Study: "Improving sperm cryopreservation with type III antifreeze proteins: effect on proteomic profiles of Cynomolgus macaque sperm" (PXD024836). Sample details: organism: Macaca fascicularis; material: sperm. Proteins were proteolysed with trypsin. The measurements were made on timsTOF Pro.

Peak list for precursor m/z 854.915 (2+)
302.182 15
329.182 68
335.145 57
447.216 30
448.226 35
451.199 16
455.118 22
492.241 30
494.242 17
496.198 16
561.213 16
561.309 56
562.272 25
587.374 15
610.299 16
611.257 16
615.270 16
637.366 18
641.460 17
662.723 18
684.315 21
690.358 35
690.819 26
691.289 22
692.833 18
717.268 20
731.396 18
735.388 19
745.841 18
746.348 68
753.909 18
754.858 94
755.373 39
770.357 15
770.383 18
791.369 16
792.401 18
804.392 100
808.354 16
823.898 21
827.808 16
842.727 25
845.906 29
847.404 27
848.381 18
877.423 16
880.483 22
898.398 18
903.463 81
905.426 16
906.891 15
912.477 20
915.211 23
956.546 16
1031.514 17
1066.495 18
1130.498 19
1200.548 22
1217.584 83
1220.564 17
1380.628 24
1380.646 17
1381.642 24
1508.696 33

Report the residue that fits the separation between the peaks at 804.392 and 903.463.
Observed difference: 99.071. Matching residue: valine (V). Residue mass: 99.068.

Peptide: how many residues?
The peptide is 14 residues long.

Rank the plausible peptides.
1. SLQYGEQVNEILC[Carbamidomethyl]R, probability 99%

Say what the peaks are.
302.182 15 ?
329.182 68 b3
335.145 57 y2
447.216 30 ?
448.226 35 y3
451.199 16 ?
455.118 22 ?
492.241 30 b4
494.242 17 ?
496.198 16 ?
561.213 16 ?
561.309 56 y4
562.272 25 ?
587.374 15 ?
610.299 16 ?
611.257 16 ?
615.270 16 ?
637.366 18 ?
641.460 17 ?
662.723 18 ?
684.315 21 ?
690.358 35 y5
690.819 26 y11(2+)
691.289 22 ?
692.833 18 ?
717.268 20 ?
731.396 18 ?
735.388 19 ?
745.841 18 y12-18(2+)
746.348 68 y12-17(2+)
753.909 18 ?
754.858 94 y12(2+)
755.373 39 ?
770.357 15 ?
770.383 18 ?
791.369 16 ?
792.401 18 ?
804.392 100 y6
808.354 16 ?
823.898 21 ?
827.808 16 ?
842.727 25 ?
845.906 29 precursor-18(2+)
847.404 27 ?
848.381 18 ?
877.423 16 ?
880.483 22 ?
898.398 18 ?
903.463 81 y7
905.426 16 b8
906.891 15 ?
912.477 20 ?
915.211 23 ?
956.546 16 ?
1031.514 17 y8
1066.495 18 ?
1130.498 19 b10-18
1200.548 22 y10-17
1217.584 83 y10
1220.564 17 ?
1380.628 24 ?
1380.646 17 y11
1381.642 24 y11 M+1
1508.696 33 y12

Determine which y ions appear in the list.
y2, y3, y4, y5, y6, y7, y8, y10, y11 and y12.

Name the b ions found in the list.
b3, b4 and b8.

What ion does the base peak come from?
At m/z 804.392 the ion is y6, which denotes the last 6 residues (NEILCR), charge 1+.

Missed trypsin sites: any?
Zero missed sites.